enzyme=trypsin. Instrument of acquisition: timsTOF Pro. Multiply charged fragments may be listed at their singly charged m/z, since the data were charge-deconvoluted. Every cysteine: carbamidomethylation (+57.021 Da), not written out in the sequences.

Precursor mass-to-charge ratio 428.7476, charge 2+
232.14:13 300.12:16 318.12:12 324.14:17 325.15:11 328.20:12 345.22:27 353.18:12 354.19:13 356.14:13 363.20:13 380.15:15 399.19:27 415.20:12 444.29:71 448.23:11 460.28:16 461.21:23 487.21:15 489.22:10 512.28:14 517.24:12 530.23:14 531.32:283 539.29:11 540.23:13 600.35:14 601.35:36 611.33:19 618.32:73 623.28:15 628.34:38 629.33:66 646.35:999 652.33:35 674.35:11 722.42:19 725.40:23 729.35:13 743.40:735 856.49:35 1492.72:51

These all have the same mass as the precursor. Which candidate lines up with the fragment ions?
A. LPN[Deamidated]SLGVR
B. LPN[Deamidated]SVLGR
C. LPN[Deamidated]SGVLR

Answer: B
Count the b and y ions that match: 4 for A, 7 for B and 4 for C.

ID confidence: 0.99
Peak assignments: 646.35 (y(6)+), 743.40 (y(7)+), 531.32 (y(5)+), 444.29 (y(4)+), 629.33 (y(6)-NH3+), 628.34 (y(6)-H2O+), 856.49 (precursor+), 399.19 (int(PN[Deamidated]SV)), 345.22 (y(3)+), 725.40 (y(7)-H2O+), 300.12 (int(PN[Deamidated]S)), 512.28 (b(5)+), 363.20 (y(7)-H2O++), 232.14 (y(2)+), 328.20 (y(3)-NH3+)